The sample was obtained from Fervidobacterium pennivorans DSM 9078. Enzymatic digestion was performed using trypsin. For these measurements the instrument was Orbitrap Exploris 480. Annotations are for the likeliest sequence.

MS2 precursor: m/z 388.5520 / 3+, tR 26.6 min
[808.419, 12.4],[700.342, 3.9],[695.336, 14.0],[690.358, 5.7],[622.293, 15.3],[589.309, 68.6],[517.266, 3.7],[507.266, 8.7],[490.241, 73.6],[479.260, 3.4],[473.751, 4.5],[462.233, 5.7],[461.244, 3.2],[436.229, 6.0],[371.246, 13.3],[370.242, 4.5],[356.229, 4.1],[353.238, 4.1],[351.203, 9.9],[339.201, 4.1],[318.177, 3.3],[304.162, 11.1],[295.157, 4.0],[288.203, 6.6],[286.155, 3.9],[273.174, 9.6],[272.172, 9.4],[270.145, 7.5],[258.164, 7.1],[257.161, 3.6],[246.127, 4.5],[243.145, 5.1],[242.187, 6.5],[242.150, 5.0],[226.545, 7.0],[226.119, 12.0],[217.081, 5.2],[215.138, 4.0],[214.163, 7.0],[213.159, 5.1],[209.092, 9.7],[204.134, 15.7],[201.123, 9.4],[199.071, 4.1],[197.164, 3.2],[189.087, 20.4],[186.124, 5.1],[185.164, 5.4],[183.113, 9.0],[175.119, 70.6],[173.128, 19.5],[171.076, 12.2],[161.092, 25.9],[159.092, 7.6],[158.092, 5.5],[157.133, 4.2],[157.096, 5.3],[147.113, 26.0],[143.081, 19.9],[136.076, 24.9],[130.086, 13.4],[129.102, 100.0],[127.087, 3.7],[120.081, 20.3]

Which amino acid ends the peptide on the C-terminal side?
Lysine, K.

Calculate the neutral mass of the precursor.
From (m/z − 1.00728) × 3 we get 1162.634 Da.

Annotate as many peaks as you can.
* 120.081 = F immonium
* 129.102 = y1-H2O
* 130.086 = y1-NH3
* 147.113 = y1
* 186.124 = y2-H2O
* 204.134 = y2
* 270.145 = y7^3
* 339.201 = b3-NH3
* 351.203 = y3
* 356.229 = b3
* 462.233 = y4-NH3
* 479.260 = y4
* 517.266 = y9-NH3^2
* 695.336 = y6
* 808.419 = y7

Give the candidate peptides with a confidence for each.
* LNKLSEQFGK, secure, 99%